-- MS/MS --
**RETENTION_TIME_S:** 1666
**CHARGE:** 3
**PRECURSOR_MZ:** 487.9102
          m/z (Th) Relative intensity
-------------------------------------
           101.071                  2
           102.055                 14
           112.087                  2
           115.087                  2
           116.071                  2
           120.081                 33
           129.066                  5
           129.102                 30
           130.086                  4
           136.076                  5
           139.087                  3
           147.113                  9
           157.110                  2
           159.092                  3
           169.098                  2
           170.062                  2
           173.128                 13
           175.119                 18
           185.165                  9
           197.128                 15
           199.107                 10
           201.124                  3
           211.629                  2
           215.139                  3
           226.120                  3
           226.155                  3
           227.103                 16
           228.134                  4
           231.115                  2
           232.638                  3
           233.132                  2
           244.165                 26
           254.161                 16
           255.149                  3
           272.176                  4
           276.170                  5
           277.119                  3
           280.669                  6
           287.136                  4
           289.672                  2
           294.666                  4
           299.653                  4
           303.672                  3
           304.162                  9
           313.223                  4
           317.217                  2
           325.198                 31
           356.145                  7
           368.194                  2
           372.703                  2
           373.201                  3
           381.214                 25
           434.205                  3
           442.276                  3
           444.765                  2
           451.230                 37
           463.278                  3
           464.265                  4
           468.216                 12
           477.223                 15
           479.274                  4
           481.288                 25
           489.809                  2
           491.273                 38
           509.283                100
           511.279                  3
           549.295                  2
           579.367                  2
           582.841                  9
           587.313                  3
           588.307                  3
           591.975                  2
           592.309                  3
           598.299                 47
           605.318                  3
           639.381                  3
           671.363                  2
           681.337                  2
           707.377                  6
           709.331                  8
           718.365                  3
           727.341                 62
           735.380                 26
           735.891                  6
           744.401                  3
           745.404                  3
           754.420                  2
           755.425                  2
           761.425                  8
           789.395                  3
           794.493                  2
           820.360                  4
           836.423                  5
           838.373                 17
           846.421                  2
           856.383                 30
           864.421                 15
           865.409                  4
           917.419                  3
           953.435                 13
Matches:
1) RPAPSPEEFFER (99%)
Mods: none
Formula: C66H96N18O20
Theoretical neutral mass: 1460.7048 Da
Protein match: Prepilin-type N-terminal cleavage/methylation domain-containing protein (Amuc_1525, B2ULF9)
Residues: 330-341
Species: Akkermansia muciniphila
Precursor neutral mass: 1460.709 Da
Order not fixed by the main ion series: R1-P2
Fragment matches: 102.055 -> imm. E | 112.087 -> imm. R-NH3 | 120.081 -> imm. F | 157.110 -> y1-H2O | 169.098 -> int(PA) | 175.119 -> y1 | 199.107 -> int(PE-CO) | 211.629 -> b4++ | 226.120 -> y3++ | 227.103 -> int(PE) | 254.161 -> b2 | 255.149 -> b5++ | 277.119 -> int(EF) | 287.136 -> y2-NH3 | 294.666 -> b6-H2O++ | 299.653 -> y4++ | 303.672 -> b6++ | 304.162 -> y2 | 325.198 -> b3 | 356.145 -> int(PEE) | 368.194 -> b7++ | 434.205 -> y3-NH3 | 451.230 -> y3 | 468.216 -> y7-H2O++ | 477.223 -> y7++ | 481.288 -> a5 | 491.273 -> b5-H2O | 509.283 -> b5 | 598.299 -> y4 | 709.331 -> y5-H2O | 727.341 -> y5 | 735.380 -> b7 | 836.423 -> a8 | 838.373 -> y6-H2O | 856.383 -> y6 | 864.421 -> b8 | 953.435 -> y7

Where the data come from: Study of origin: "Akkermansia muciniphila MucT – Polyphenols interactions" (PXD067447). The sample was prepared from Akkermansia muciniphila ATCC BAA-835. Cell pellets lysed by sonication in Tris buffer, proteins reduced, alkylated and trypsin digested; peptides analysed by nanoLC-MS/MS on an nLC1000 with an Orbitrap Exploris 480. Sample details: strain: MucT (ATCC BAA-835); material: cells; medium: basal medium; treatment: vehicle control; time: 21 h. The protease used was trypsin. Which instrument and fragmentation? Orbitrap Exploris 480 and HCD.